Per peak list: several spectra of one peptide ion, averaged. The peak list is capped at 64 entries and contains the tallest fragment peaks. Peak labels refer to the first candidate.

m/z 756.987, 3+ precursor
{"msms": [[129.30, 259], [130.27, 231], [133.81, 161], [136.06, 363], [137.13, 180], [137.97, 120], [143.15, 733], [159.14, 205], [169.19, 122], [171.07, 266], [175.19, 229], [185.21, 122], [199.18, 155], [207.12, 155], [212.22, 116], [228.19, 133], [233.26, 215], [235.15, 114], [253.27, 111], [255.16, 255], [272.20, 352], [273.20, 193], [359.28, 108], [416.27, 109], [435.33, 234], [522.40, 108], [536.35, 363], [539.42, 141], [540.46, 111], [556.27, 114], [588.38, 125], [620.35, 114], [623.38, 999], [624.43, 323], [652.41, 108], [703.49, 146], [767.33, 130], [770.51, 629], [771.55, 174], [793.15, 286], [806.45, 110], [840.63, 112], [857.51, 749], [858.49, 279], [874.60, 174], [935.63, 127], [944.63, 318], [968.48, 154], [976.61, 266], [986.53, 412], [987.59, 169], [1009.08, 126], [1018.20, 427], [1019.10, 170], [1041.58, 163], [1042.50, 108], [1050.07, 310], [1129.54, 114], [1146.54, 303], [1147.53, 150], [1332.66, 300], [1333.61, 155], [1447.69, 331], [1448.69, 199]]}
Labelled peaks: Imm-Y (136.06); a2 (143.15); Imm-W (159.14); b2 (171.07); y1 (175.19); y2-NH3 (255.16); y2 (272.20); y3 (435.33); b5 (522.40); y4 (536.35); y5 (623.38); y5 isotope (624.43); y6 (770.51); y6 isotope (771.55); y12^2+ (793.15); y7 (857.51); y7 isotope (858.49); y13^2+ (874.60); y8-H2O (968.48); y15^2+ (976.61); y8 (986.53); y8 isotope (987.59); y16^2+ (1050.07); y9-NH3 (1129.54); y9 (1146.54); y9 isotope (1147.53); y10 (1332.66); y10 isotope (1333.61); y11 (1447.69); y11 isotope (1448.69)
Likeliest peptide: GLFGM(ox)YHDWC(cam)ESFSTYPR (confident)
Chemical formula: C103H137N25O30S2; Matched intensity: 65%; Bond coverage: 15 of 17; Residues the ladder does not order: G1-L2, G4-M5

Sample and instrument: The sample was prepared from Zea mays. Note that fragmentation was by HCD. Expect fragment mass errors of up to 0.5 m/z.